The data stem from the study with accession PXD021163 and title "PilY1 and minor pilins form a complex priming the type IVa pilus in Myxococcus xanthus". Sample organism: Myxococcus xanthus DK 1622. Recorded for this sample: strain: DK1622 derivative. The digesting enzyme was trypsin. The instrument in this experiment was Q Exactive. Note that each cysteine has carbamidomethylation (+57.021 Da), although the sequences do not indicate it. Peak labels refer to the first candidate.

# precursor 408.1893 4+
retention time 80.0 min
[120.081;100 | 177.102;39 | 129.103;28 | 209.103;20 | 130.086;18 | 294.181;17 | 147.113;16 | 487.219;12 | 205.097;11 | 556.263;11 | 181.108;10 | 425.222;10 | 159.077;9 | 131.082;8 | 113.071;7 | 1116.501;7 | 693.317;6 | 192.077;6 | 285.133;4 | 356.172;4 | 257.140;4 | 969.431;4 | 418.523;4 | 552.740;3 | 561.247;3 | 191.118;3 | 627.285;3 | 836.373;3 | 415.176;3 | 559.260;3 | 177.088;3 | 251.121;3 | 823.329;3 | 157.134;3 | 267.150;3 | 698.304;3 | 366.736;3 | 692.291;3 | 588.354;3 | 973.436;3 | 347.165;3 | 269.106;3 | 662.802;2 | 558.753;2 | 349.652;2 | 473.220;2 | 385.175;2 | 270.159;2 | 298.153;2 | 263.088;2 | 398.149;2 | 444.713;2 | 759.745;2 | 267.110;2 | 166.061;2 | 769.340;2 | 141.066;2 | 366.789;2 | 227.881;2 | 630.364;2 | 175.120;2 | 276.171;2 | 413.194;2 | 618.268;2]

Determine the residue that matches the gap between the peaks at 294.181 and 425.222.
Subtraction gives 131.041, which matches the residue mass of methionine (M) (131.040).

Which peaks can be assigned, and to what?
* 147.113 = y1 +K
* 294.181 = y2 +F
* 425.222 = y3 +M
* 556.263 = y4 +M
* 693.317 = y5 +H
* 347.165 = y5++
* 969.431 = y7 +FE
* 1116.501 = y8 +F
* 558.753 = y8++
* 627.285 = y9++ +H
* 418.523 = y9+++
* 662.802 = y10++ +A
* 159.077 = b2 +TG
* 129.103 = y1-H2O
* 130.086 = y1-NH3
* 276.171 = y2-H2O
* 141.066 = b2-H2O
* 131.082 = a2
* 177.102 = int GF-CO
* 181.108 = int AH-CO
* 205.097 = int GF
* 209.103 = int AH
* 257.140 = int HF-CO
* 263.088 = int MM
* 267.110 = int EH
* 269.106 = int HM
* 285.133 = int HF
* 356.172 = int FAH
* 398.149 = int EHM
* 413.194 = int GFAH
* 561.247 = int HFFE
* 120.081 = Imm-F

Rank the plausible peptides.
TGFAHFFEHMMFK, very strong, 99%